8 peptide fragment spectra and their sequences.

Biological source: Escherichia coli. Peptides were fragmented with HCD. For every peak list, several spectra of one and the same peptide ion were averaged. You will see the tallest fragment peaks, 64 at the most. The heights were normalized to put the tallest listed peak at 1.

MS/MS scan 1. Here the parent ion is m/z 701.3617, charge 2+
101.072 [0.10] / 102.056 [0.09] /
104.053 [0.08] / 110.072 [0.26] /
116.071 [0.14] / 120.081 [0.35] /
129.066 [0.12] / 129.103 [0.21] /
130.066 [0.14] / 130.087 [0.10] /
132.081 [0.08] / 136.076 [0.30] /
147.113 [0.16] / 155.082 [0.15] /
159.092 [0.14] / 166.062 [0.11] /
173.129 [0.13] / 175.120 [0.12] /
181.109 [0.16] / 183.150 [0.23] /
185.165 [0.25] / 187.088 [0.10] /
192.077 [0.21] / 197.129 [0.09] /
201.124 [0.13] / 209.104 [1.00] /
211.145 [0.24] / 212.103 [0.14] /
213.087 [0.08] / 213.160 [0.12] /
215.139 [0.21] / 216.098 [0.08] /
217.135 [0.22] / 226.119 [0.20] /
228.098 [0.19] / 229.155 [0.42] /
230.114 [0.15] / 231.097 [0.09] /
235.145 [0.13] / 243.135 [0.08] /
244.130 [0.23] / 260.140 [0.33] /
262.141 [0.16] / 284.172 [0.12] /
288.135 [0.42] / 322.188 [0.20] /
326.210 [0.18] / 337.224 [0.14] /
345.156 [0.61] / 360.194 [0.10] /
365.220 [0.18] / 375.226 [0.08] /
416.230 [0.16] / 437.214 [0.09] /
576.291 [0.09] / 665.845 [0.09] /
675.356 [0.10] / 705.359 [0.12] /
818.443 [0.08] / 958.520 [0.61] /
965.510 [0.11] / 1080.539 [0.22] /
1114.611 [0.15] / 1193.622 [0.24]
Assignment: AHIDFLGSWLDK - secure, 99%
Chemical formula: C66H96N16O18
Order taken from the database: G7-W9
Fragment annotation:
mz,ion
209.104,b2
120.081,imm(F)
110.072,imm(H)
1193.622,y10
244.130,y2-H2O
1080.539,y9
129.103,y1-H2O
322.188,b3
181.109,a2
262.141,y2
147.113,y1
159.092,imm(W)
705.359,y6
965.510,y8
130.087,y1-NH3
437.214,b4
665.845,y11²⁺
818.443,y7
375.226,y3

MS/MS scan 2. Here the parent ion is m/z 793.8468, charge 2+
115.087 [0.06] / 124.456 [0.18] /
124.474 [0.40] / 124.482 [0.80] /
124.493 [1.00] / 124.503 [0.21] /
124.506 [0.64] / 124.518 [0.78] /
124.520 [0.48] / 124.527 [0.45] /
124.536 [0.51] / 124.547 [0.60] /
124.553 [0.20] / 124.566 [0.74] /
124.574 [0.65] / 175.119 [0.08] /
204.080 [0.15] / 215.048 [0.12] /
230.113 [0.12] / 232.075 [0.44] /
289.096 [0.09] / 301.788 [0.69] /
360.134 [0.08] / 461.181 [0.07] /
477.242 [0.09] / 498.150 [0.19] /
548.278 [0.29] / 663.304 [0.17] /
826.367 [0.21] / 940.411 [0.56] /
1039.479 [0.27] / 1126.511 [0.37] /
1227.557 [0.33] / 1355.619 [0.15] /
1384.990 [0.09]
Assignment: AC[Carbamidomethyl]QTSVNYDASSGAR - secure, 99%
Chemical formula: C62H99N21O26S
Order taken from the database: A1-C2, S11-A14
Fragment annotation:
mz,ion
940.411,y9
232.075,b2
1126.511,y11
1227.557,y12
548.278,y6
1039.479,y10
826.367,y8
663.304,y7
204.080,a2
1355.619,y13
477.242,y5
360.134,b3
175.119,y1
461.181,b4

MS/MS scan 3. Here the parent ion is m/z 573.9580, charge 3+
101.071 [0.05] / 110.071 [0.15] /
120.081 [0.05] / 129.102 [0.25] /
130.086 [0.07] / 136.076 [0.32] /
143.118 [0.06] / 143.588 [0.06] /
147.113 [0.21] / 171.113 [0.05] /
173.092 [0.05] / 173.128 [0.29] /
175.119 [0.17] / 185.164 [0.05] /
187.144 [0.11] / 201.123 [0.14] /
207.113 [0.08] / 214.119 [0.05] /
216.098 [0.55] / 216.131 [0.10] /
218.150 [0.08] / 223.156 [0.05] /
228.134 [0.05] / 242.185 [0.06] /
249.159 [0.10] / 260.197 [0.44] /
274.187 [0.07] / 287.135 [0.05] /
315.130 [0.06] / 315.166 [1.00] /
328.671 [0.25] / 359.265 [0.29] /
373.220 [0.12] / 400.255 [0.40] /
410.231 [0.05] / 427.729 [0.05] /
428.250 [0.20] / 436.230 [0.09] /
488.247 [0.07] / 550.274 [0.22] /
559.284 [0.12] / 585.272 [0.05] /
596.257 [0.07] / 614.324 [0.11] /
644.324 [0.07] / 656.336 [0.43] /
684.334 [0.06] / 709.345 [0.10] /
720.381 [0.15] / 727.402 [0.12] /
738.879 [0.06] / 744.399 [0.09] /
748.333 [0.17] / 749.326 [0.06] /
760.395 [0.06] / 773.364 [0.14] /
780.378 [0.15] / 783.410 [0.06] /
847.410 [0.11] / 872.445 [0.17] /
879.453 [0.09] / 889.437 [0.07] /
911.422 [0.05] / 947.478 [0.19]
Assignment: AAGC[Carbamidomethyl]HVIAVNAPADTPR - secure, 99%
Chemical formula: C72H118N24O23S
Order taken from the database: A2-V6, N10-A11, T15-P16
Fragment annotation:
mz,ion
656.336,y6
328.671,y6²⁺
550.274,y16³⁺
175.119,y1
780.378,b8
110.071,imm(H)
373.220,y3
559.284,y5
709.345,b7
879.453,b9
596.257,b6
488.247,y4

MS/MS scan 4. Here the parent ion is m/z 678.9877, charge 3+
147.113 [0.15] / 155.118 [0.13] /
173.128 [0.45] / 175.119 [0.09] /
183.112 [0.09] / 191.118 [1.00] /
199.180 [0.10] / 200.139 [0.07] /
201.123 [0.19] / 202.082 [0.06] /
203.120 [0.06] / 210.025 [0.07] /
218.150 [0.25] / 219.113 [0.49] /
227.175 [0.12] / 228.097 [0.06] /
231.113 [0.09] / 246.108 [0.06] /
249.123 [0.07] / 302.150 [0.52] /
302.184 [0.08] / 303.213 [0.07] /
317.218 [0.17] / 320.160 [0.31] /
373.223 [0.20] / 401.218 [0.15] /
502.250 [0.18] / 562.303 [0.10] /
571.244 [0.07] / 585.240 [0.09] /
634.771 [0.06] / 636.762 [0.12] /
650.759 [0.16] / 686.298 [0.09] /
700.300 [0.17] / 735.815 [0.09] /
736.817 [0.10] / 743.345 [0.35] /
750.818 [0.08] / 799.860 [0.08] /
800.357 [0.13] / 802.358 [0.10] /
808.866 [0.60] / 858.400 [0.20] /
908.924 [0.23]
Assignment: AFTVMSC[Carbamidomethyl]DNVRENGHVAK - probable, 90%
Chemical formula: C84H135N27O28S2
Order taken from the database: A1-F2, S6-D8, N9-H15
Fragment annotation:
mz,ion
191.118,a2
808.866,y14²⁺
302.150,b3-H2O
219.113,b2
743.345,y13²⁺
320.160,b3
218.150,y2
908.924,y16²⁺
858.400,y15²⁺
201.123,y2-NH3
317.218,y3
147.113,y1
401.218,b4-H2O
800.357,y14-NH3²⁺
562.303,y10²⁺
231.113,VM internal
799.860,y14-H2O²⁺
200.139,y2-H2O
249.123,FT internal
203.120,VM-CO internal

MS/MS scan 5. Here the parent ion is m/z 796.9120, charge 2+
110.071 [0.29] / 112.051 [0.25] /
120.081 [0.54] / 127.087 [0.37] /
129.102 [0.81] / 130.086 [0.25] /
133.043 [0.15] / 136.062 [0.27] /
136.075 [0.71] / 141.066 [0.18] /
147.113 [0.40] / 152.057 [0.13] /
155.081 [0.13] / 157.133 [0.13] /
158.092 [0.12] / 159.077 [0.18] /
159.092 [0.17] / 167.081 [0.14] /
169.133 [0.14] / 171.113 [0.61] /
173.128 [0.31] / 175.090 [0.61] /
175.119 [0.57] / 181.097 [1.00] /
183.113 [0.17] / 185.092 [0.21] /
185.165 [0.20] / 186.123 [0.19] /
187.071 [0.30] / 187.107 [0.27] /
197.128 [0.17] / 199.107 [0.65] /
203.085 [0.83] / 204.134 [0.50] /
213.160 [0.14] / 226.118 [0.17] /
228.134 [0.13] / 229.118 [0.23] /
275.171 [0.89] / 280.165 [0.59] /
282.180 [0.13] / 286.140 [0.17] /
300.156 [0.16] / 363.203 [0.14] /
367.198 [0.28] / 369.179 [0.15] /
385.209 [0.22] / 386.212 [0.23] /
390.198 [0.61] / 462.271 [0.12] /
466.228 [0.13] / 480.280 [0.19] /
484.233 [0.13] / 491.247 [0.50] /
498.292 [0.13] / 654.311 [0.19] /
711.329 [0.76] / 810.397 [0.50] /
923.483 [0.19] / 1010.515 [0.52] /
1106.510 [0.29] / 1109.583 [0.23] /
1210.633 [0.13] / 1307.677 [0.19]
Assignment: ADVPTVSLVGYTN[Deamidated]AGK - secure, 99%
Chemical formula: C70H113N17O25
Order taken from the database: A1-D2
Fragment annotation:
mz,ion
275.171,y3
129.102,y1-H2O
711.329,y7
136.075,imm(Y)
390.198,y4
1010.515,y10
491.247,y5
810.397,y8
204.134,y2
147.113,y1
187.071,b2
187.107,y2-NH3
130.086,y1-NH3
1109.583,y11
385.209,PTVS internal
186.123,y2-H2O
923.483,y9
1307.677,y13
654.311,y6
159.077,a2
286.140,b3
1210.633,y12
466.228,b5-H2O
498.292,PTVSL internal

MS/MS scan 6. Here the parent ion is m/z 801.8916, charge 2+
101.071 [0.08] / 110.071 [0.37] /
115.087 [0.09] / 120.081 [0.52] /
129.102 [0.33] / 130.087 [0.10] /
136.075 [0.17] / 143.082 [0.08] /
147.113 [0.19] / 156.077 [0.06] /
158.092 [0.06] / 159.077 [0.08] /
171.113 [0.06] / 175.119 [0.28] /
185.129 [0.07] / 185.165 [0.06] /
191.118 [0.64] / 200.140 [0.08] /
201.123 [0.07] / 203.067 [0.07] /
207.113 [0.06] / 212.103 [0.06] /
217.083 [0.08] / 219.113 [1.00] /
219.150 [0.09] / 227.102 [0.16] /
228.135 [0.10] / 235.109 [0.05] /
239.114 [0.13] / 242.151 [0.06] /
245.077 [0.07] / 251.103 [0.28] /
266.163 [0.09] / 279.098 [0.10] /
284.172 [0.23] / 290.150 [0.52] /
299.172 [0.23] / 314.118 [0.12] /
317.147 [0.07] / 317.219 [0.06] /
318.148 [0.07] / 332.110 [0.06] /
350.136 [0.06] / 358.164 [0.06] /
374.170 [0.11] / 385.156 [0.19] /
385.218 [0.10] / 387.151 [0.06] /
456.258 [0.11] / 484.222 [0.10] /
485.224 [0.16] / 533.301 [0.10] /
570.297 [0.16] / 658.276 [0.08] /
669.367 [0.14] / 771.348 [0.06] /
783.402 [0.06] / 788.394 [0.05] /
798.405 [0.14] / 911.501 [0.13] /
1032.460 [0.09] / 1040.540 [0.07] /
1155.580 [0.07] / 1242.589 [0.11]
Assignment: AFAASN[Deamidated]ELEVNATHK - secure, 99%
Chemical formula: C69H107N19O25
Order taken from the database: A1-F2
Fragment annotation:
mz,ion
219.113,b2
191.118,a2
120.081,imm(F)
290.150,b3
110.071,imm(H)
129.102,y1-H2O
284.172,y2
147.113,y1
570.297,y5
669.367,y6
798.405,y7
239.114,TH internal
911.501,y8
1242.589,y11
456.258,y4
130.087,y1-NH3
385.218,y3
266.163,y2-H2O
115.087,AA-CO internal
143.082,AA internal
217.083,N[Deamidated]E-CO internal
159.077,AS internal
203.067,SN[Deamidated] internal
1040.540,y9
245.077,N[Deamidated]E internal
1155.580,y10
332.110,SN[Deamidated]E internal
358.164,N[Deamidated]EL internal

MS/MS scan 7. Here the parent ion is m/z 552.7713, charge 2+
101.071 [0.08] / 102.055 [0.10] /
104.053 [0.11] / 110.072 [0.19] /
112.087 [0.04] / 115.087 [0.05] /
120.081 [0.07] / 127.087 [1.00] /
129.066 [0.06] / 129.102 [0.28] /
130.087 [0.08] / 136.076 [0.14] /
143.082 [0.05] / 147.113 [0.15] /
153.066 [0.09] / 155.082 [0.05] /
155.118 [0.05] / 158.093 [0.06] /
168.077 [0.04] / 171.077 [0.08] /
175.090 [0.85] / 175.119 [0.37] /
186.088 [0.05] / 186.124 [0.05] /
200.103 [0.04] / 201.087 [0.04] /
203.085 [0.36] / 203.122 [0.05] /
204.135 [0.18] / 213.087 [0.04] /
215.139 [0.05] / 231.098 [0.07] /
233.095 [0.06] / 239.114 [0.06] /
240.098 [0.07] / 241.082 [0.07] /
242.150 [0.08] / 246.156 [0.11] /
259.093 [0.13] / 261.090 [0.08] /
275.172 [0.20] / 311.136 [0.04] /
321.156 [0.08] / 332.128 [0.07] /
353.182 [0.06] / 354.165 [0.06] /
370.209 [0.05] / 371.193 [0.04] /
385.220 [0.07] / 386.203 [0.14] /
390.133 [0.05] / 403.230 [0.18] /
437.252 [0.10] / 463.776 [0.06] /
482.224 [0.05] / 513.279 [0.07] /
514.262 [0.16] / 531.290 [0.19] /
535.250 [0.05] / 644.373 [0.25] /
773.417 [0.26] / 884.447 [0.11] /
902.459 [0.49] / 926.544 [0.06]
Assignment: AMEELQQAGK - secure, 99%
Chemical formula: C45H77N13O17S
Order taken from the database: A1-M2
Fragment annotation:
mz,ion
175.090,a2
902.459,y8
203.085,b2
129.102,y1-H2O
773.417,y7
644.373,y6
275.172,y3
531.290,y5
204.135,y2
403.230,y4
514.262,y5-NH3
147.113,y1
386.203,y4-NH3
259.093,EE internal
104.053,imm(M)
884.447,y8-H2O
102.055,imm(E)
242.150,LQ internal
261.090,ME internal
130.087,y1-NH3
101.071,imm(Q)
385.220,y4-H2O
332.128,b3
241.082,EE-H2O internal
231.098,EE-CO internal
233.095,ME-CO internal
353.182,ELQ-H2O internal
129.066,AG internal
186.124,y2-H2O
370.209,LQQ internal
390.133,MEE internal
371.193,ELQ internal
200.103,QA internal

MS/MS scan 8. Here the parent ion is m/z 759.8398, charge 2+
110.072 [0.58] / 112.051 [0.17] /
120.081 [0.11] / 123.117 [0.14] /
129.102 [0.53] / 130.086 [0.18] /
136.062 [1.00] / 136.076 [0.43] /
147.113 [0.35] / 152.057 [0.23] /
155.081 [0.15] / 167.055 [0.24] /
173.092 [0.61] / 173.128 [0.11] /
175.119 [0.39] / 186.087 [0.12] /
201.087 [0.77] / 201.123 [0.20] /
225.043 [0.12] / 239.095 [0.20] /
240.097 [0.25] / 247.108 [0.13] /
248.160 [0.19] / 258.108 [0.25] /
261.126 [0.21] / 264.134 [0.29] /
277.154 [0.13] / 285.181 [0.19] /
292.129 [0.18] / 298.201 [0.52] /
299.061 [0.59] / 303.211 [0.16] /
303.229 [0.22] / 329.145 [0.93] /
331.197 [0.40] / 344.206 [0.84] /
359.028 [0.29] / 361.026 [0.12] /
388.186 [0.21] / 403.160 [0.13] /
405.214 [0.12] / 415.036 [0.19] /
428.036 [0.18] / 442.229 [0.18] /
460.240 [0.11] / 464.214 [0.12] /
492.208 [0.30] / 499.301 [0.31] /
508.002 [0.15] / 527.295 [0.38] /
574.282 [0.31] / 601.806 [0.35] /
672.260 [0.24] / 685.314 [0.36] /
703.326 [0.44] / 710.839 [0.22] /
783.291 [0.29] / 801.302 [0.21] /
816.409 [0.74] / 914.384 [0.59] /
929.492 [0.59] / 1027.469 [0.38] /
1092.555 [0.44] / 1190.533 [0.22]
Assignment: AEQYLLENET[Phospho]TK - probable, 90% / AEQYLLENETT[Phospho]K - outside chance, 5%
Chemical formula: C62H100N15O27P
Order taken from the database: A1-E2, N8-T10
Fragment annotation for the leading candidate:
mz,ion
329.145,b3
201.087,b2
816.409,y7-H3PO4
173.092,a2
929.492,y8-H3PO4
914.384,y7
129.102,y1-H2O
703.326,y6-H3PO4
1092.555,y9-H3PO4
136.076,imm(Y)
331.197,y3-H3PO4
1027.469,y8
147.113,y1
574.282,y5-H3PO4
492.208,b4
783.291,y6-H2O
264.134,QY-CO internal
258.108,EQ internal
240.097,EQ-H2O internal
672.260,y5
1190.533,y9
801.302,y6
248.160,y2
292.129,QY internal
130.086,y1-NH3
277.154,YL internal
464.214,a4
405.214,QYL internal
460.240,y4-H3PO4